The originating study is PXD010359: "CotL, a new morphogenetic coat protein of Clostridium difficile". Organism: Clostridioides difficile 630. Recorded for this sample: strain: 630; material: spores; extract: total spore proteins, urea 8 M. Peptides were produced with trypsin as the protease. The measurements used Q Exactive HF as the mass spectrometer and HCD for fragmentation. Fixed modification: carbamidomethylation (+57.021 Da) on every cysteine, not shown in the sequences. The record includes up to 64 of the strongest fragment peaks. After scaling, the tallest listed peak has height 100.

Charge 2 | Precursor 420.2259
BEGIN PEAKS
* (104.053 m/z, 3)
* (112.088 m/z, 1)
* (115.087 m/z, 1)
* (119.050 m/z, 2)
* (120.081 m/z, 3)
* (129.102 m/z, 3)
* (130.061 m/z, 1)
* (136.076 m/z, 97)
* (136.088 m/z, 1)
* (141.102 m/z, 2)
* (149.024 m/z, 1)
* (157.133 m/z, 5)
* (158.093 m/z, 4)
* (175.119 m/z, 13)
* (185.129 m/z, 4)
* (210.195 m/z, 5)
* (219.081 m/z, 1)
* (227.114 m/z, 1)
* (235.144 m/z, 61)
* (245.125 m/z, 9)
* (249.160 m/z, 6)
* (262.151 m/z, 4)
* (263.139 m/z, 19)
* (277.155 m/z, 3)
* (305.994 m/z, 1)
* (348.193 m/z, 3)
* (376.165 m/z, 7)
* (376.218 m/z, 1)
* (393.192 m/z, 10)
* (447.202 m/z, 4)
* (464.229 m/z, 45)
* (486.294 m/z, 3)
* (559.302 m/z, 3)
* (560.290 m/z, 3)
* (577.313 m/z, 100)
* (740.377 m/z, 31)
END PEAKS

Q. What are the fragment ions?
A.
y1: 175.119
y2: 262.151
y3: 393.192
y4: 464.229
y5: 577.313
y6: 740.377
b2: 263.139
y1-NH3: 158.093
y3-NH3: 376.165
y4-NH3: 447.202
y5-H2O: 559.302
b5-H2O: 560.290
a2: 235.144
LA-CO internal: 157.133
LA internal: 185.129
MS internal: 219.081
YL-CO internal: 249.160
YL internal: 277.155
YLA internal: 348.193
imm(M): 104.053
imm(R-NH3): 112.088
imm(Y): 136.076

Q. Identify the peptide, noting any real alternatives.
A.
  VYLAMSR [99%]